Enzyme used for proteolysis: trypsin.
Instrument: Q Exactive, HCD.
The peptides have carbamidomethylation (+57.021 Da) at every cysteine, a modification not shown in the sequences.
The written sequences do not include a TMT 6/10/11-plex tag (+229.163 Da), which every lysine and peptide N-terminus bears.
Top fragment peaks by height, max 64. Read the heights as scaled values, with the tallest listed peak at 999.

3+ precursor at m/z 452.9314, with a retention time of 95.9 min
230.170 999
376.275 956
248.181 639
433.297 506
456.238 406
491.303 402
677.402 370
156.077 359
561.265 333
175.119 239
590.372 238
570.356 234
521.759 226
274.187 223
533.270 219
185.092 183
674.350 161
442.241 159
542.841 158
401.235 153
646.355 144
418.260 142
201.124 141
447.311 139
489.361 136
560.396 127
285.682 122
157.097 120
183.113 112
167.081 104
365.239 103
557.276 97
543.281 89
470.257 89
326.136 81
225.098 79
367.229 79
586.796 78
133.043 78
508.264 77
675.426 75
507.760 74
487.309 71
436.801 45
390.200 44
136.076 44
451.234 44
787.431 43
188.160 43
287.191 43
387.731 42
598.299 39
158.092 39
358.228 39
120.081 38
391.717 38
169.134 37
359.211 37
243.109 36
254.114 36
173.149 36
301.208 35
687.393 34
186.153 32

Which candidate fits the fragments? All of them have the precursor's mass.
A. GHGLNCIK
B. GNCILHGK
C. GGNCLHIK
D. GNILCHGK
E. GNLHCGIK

Result: B, GNCILHGK. In terms of matched b and y ions, the counts are 3 for A, 9 for B, 3 for C, 7 for D and 4 for E.

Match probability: 0.99
What each peak is: 133.043 immonium C(cam) | 230.170 intact tag | 285.682 y(3)++ | 287.191 b(1) | 376.275 y(1) | 401.235 b(2) | 433.297 y(2) | 533.270 a(3) | 561.265 b(3) | 570.356 y(3) | 646.355 a(4) | 674.350 b(4) | 787.431 b(5)